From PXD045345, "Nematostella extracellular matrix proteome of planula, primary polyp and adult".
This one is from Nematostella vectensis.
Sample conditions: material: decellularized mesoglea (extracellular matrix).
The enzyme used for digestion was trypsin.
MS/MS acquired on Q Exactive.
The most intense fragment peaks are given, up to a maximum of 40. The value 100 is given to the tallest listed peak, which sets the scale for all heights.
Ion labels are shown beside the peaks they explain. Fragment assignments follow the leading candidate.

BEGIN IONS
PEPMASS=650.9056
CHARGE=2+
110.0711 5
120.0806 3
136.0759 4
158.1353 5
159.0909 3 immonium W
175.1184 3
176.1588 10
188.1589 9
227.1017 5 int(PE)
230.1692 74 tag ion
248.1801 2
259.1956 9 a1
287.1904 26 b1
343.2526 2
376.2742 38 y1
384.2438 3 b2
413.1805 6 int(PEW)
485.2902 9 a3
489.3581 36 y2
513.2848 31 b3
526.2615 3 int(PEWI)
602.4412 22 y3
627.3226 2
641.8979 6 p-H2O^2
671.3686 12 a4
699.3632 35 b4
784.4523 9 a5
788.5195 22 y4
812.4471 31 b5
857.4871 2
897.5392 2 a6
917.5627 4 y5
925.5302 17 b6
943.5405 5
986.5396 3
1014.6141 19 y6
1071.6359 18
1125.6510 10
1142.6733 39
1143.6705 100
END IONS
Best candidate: (tmt)-GPEWILK(tmt) (99%)
Modifications: a TMT 6/10/11-plex tag on the N-terminus and a TMT 6/10/11-plex tag on K7
Chemical formula: C57[13C]8H103N11[15N]2O14
Calculated mass: 1299.7957 Da
Intensity explained: 65%
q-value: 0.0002
Order not fixed by the main ion series: none